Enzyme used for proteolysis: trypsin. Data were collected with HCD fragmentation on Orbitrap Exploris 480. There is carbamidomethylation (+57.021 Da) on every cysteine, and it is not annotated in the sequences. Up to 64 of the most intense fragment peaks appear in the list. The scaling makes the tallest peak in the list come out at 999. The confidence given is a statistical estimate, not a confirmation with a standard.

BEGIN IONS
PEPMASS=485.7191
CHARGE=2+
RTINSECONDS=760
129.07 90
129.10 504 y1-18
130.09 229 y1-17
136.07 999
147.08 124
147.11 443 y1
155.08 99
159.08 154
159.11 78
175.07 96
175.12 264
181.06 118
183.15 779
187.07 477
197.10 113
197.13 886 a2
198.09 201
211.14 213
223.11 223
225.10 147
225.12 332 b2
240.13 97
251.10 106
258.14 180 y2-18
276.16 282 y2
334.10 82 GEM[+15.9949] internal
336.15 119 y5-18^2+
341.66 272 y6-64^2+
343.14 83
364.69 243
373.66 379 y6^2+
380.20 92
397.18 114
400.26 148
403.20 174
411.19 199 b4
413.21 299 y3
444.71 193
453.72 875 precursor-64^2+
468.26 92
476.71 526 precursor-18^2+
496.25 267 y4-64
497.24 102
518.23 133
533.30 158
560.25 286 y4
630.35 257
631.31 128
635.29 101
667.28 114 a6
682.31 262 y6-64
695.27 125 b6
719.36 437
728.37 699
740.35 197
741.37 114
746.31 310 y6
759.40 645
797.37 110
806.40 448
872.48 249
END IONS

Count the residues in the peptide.
It contains 8 residues.

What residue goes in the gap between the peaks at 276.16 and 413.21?
Delta = 137.05; match: histidine (H) (residue mass 137.06).

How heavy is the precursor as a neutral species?
Applying (m/z − 1.00728) × 2 yields 969.424 Da.

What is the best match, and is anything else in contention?
[-17.0265]-QLGEM[+15.9949]HEK (confident, 99%)

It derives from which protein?
HoloCentric chromosome binding Protein (hcp-1, O76447), residues 1289 to 1296.

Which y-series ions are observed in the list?
y1, y2, y3, y4 and y6.

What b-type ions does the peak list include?
b2, b4 and b6.

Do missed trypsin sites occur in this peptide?
No site was missed.